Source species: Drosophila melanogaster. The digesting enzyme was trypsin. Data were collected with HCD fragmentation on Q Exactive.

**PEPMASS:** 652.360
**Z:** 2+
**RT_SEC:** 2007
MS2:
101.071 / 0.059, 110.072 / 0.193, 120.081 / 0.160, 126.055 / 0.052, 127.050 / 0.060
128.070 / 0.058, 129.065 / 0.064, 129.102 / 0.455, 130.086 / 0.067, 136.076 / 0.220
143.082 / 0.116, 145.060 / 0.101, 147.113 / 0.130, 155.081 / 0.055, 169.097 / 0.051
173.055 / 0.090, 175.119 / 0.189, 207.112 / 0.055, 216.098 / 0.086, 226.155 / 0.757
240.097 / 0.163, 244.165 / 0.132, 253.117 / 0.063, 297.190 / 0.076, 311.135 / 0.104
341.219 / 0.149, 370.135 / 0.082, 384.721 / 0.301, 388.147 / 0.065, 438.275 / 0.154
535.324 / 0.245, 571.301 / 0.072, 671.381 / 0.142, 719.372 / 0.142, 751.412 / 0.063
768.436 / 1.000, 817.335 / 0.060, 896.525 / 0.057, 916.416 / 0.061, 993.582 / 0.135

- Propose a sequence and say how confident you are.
  [-17.0265]-QQAPKPPTQAVR (99%)

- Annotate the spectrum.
  175.119: y1; 671.381: y6; 768.436: y7; 384.721: y7^2+; 896.525: y8; 993.582: y9; 240.097: b2; 311.135: b3; 751.412: y7-17; 297.190: internal APK; 101.071: Q immonium

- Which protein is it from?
  ATP-dependent RNA helicase DDX42 (DmRH27, Q9VTC1), residues 152 to 163.